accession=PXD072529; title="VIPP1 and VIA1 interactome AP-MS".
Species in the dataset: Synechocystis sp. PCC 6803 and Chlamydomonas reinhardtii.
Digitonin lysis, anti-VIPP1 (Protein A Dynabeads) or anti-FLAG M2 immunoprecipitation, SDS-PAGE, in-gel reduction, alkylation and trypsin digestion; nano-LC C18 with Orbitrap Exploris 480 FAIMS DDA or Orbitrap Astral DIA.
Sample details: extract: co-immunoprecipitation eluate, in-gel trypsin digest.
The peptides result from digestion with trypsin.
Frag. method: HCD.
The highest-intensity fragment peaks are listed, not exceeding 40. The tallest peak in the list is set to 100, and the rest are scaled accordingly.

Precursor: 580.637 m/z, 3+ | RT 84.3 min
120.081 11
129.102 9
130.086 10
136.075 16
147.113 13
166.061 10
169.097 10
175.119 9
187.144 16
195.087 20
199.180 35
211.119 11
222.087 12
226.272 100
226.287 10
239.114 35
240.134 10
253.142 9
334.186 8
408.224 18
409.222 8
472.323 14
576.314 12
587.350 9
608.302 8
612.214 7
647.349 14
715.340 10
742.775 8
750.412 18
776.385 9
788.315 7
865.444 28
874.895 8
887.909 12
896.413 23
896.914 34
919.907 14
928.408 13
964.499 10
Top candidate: PAPAAPAAEVDYDALIR (0.99)
Molecular formula: C78H122N20O25 | Calculated mass: 1738.8890 Da | Share of listed intensity explained: 28% | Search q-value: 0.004 | Order taken from the database: P1-A2, P3-A5, P6-A7, A14-I16
Peaks accounted for:
175.119	y1
472.323	y4
587.350	y5
750.412	y6
865.444	y7
964.499	y8
169.097	b2
408.224	b5
576.314	b7
647.349	b8
776.385	b9
240.134	APA internal
136.075	Y immonium